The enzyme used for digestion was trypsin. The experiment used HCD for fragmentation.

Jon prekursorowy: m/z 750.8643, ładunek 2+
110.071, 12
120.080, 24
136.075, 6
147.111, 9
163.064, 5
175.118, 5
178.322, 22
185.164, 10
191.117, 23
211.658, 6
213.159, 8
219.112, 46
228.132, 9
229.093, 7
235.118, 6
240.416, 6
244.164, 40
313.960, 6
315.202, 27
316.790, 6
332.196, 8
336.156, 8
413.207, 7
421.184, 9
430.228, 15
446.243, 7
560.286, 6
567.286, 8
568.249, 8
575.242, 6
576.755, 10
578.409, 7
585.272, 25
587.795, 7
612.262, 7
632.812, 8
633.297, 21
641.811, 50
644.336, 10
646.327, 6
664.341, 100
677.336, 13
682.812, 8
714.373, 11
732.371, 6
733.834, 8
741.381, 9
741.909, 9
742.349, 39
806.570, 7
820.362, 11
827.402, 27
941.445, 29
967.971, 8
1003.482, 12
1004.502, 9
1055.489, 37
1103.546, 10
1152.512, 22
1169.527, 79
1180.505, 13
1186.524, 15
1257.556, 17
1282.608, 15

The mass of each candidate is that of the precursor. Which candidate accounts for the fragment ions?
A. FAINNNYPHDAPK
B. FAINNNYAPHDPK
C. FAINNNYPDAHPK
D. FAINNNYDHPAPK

Chosen: A (FAINNNYPHDAPK).

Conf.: almost certain, 99%
Ion assignments:
* 110.071 = immonium H
* 120.080 = immonium F
* 136.075 = immonium Y
* 147.111 = y1
* 191.117 = a2
* 219.112 = b2
* 228.132 = internal IN
* 229.093 = internal NN
* 235.118 = internal PH
* 244.164 = y2
* 315.202 = y3
* 332.196 = b3
* 413.207 = y4-NH3
* 421.184 = internal PHDA
* 430.228 = y4
* 446.243 = b4
* 560.286 = b5
* 567.286 = y5
* 576.755 = y10-NH3²⁺
* 585.272 = y10²⁺
* 632.812 = y11-H2O²⁺
* 633.297 = y11-NH3²⁺
* 641.811 = y11²⁺
* 646.327 = y6-H2O
* 664.341 = y6
* 677.336 = y12²⁺
* 742.349 = p-NH3²⁺
* 820.362 = b7-NH3
* 827.402 = y7
* 941.445 = y8
* 1055.489 = y9
* 1152.512 = y10-NH3
* 1169.527 = y10
* 1186.524 = b10
* 1257.556 = b11
* 1282.608 = y11